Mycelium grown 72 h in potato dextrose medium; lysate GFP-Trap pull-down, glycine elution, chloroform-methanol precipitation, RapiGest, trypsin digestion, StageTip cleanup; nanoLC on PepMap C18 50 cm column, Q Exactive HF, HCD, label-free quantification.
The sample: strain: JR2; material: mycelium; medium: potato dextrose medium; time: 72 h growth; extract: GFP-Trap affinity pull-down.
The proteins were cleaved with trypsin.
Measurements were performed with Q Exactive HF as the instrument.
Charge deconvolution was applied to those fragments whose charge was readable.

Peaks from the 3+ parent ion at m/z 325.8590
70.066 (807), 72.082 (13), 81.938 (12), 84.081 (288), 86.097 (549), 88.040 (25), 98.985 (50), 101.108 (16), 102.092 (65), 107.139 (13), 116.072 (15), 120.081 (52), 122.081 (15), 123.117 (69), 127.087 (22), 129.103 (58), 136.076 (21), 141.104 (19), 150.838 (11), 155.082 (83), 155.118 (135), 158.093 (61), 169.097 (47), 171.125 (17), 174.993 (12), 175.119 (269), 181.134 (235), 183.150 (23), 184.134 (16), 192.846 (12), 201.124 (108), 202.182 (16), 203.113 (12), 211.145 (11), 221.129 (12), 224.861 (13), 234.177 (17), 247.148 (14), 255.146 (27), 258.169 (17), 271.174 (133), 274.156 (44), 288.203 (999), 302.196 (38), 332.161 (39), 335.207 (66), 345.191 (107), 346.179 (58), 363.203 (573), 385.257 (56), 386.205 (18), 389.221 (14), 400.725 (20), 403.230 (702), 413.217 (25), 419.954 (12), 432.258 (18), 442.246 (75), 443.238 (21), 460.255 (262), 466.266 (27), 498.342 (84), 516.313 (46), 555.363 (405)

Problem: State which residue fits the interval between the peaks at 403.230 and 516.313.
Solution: A gap of 113.083 fits leucine or isoleucine (L/I), residue mass 113.084.

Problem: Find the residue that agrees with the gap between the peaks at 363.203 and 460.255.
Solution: Taking the difference yields 97.052, in agreement with proline (P), residue mass 97.053.

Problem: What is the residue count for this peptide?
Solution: Length: 8 residues.

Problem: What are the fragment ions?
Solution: 70.066 [imm P] | 84.081 [imm K-NH3] | 86.097 [imm L/I] | 88.040 [imm D] | 101.108 [a1] | 136.076 [imm Y] | 141.104 [int(AP-CO)] | 158.093 [y1-NH3] | 169.097 [int(AP)] | 175.119 [y1] | 183.150 [int(PL-CO)] | 211.145 [int(PL)] | 271.174 [y2-NH3] | 274.156 [b2-H2O] | 288.203 [y2] | 332.161 [int(YAP)] | 335.207 [a3] | 345.191 [b3-H2O] | 346.179 [b3-NH3] | 363.203 [b3] | 386.205 [y3-NH3] | 403.230 [y3] | 432.258 [a4] | 442.246 [b4-H2O] | 460.255 [b4] | 516.313 [y4]

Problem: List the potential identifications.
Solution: KYAPLDLR (0.99)

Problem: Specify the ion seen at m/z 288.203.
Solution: That peak, m/z 288.203, is y2: the last 2 residues (LR), charge 1+.

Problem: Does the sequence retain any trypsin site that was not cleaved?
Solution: The enzyme failed to cut after K1, giving a count of 1.

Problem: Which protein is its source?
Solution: 60S ribosomal protein L35 (BJF96_g4835, A0AA45AMT9), residues 119 to 126; it is shared, with other genes numbering 1.

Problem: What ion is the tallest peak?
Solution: That's y2 at m/z 288.203, in other words the last 2 residues (LR), charge 1+.